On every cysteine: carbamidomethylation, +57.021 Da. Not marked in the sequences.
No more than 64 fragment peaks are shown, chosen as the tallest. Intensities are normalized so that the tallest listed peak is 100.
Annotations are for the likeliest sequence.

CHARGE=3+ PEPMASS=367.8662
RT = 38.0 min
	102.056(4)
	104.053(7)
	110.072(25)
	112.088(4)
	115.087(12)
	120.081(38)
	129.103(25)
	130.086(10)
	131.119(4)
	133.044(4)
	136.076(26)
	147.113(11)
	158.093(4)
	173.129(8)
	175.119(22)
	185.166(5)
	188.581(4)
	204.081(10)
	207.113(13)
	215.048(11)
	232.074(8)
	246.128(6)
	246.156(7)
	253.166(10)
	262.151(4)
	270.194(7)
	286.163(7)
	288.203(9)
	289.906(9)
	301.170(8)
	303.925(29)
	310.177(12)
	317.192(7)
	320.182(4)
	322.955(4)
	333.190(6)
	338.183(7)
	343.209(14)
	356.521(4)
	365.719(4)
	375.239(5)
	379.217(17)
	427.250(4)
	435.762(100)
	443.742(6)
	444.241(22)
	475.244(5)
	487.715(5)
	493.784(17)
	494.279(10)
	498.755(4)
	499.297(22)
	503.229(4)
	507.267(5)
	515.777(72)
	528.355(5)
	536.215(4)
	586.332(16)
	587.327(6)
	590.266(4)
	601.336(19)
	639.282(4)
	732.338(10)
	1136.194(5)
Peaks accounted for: {"y1": 175.119, "y2": 262.151, "y3": 375.239, "y5": 601.336, "y5++": 301.170, "y6++": 379.217, "y7++": 435.762, "y8++": 515.777, "b2": 232.074, "y1-NH3": 158.093, "y7-NH3++": 427.250, "y8-NH3++": 507.267, "a2": 204.081, "E immonium": 102.056, "R-NH3 immonium": 112.088, "C(cam) immonium": 133.044}
Possible sequences:
- ACIRPEISR	99%
PTMs: only the fixed ones | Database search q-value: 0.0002 | Observed mass: 1100.577 Da

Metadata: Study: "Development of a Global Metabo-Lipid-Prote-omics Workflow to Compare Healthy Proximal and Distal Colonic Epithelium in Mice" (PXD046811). The sample comes from Mus musculus. Sample details: genotype: wild type; health: healthy. Enzyme: trypsin. Peptides were fragmented with HCD and the spectra were recorded on Q Exactive HF-X.